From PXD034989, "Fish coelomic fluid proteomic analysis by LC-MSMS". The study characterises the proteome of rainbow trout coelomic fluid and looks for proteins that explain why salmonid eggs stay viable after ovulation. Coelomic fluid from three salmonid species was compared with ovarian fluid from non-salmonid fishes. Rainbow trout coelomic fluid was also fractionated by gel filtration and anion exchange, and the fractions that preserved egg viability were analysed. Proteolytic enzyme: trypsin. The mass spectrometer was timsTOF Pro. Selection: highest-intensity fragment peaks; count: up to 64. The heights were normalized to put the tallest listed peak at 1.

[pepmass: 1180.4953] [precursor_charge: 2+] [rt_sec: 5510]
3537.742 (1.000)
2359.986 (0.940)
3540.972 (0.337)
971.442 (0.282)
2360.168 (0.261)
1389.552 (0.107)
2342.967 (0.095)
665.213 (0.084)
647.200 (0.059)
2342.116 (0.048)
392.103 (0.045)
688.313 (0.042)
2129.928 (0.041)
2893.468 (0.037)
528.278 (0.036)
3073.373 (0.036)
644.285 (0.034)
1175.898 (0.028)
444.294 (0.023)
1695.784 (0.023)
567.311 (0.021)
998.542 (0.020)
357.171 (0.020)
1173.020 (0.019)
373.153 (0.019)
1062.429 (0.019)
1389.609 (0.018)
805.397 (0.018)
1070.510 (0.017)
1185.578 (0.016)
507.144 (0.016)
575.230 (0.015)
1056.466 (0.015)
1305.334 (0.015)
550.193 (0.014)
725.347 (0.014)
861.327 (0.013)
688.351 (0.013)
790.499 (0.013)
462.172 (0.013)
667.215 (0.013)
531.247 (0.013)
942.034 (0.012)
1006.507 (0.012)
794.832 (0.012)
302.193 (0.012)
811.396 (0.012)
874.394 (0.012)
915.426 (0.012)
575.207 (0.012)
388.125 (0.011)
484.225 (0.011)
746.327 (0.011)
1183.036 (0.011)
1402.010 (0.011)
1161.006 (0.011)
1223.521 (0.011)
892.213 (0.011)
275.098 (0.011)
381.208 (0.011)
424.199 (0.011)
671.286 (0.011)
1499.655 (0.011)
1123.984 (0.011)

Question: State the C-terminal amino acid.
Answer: K, lysine.

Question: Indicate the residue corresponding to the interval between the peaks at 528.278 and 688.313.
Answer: The difference is 160.035, which corresponds to cysteine (C) with carbamidomethylation, residue mass 160.031.

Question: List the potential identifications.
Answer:
- AC(cam)C(cam)WSPVDEANVPWC(cam)FFSK (0.99)

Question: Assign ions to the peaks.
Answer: 381.208 -> y3 +FSK, 528.278 -> y4 +F, 688.313 -> y5 +C(cam), 874.394 -> y6 +W, 971.442 -> y7 +P, 1070.510 -> y8 +V, 1499.655 -> y12, 1695.784 -> y14 +PV, 392.103 -> b3 +AC(cam)C(cam), 665.213 -> b5 +WS, 861.327 -> b7 +PV, 1389.552 -> b12, 671.286 -> y5-17, 1056.466 -> y17-17(2+), 647.200 -> b5-18, 2359.986 -> p

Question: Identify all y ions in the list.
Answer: y3, y4, y5, y6, y7, y8, y12 and y14.

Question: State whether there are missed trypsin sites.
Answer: Count: 0.